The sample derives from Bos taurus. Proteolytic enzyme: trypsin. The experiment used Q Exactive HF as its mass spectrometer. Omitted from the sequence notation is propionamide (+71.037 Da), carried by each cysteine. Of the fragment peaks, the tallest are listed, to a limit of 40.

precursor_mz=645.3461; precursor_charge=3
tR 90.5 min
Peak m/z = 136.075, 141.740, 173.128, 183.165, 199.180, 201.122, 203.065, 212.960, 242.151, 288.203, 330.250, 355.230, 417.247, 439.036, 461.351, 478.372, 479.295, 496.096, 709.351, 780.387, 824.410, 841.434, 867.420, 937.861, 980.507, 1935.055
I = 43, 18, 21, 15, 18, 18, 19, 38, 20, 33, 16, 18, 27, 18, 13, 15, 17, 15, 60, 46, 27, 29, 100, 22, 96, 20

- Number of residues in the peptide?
  Length: 17 residues.

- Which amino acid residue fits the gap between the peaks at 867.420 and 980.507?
  The step is 113.087; leucine or isoleucine (L/I) has residue mass 113.084 and matches it.

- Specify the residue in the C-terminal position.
  Arginine, written R.

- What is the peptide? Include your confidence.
  DSGNILQLIISAYEELR (confidence 0.99)

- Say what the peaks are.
  136.08 → immonium Y
173.13 → internal-IS-CO
201.12 → internal-IS
203.07 → b2+
242.15 → internal-LQ
288.20 → y2+
417.25 → y3+
709.35 → y5+
780.39 → y6+
824.41 → b8-NH3+
841.43 → b8+
867.42 → y7+
980.51 → y8+

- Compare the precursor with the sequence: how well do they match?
  The calculated m/z equals 645.3458; accordingly, the error equals +0.4 ppm.

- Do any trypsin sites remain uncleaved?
  No missed cleavages.